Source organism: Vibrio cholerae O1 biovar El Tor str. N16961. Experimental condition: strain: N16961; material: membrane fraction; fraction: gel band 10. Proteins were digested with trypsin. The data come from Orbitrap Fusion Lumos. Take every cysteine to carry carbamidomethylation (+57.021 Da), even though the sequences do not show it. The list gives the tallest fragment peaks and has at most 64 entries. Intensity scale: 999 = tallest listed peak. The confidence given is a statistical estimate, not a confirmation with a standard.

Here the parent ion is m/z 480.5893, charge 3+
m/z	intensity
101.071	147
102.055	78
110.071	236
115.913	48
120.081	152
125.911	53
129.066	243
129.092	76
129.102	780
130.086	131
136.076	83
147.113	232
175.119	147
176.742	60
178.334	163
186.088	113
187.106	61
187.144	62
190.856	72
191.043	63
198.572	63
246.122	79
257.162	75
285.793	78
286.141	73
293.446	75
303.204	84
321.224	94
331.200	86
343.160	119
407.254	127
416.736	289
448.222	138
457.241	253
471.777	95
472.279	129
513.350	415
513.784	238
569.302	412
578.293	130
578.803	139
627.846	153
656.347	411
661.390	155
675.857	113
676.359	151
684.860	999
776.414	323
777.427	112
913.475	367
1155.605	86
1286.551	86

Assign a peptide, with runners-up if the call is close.
AGGVELHDTKEGVK
Confidence: 0.99

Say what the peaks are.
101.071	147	a2
102.055	78	immonium E
110.071	236	immonium H
115.913	48	?
120.081	152	?
125.911	53	?
129.066	243	b2
129.092	76	?
129.102	780	y1-H2O
130.086	131	y1-NH3
136.076	83	?
147.113	232	y1
175.119	147	?
176.742	60	?
178.334	163	?
186.088	113	b3
187.106	61	?
187.144	62	?
190.856	72	?
191.043	63	?
198.572	63	?
246.122	79	?
257.162	75	?
285.793	78	?
286.141	73	internal GVE
293.446	75	?
303.204	84	y3
321.224	94	?
331.200	86	y6++
343.160	119	internal GGVE
407.254	127	?
416.736	289	?
448.222	138	?
457.241	253	y8++
471.777	95	?
472.279	129	?
513.350	415	?
513.784	238	y9++
569.302	412	y10-H2O++
578.293	130	?
578.803	139	?
627.846	153	y11++
656.347	411	y12++
661.390	155	y6
675.857	113	y13-H2O++
676.359	151	y13-NH3++
684.860	999	y13++
776.414	323	y7
777.427	112	?
913.475	367	y8
1155.605	86	y10
1286.551	86	?

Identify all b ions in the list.
b2 and b3.

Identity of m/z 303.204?
Peak at m/z 303.204, assigned y3: the last 3 residues (GVK), charge 1+.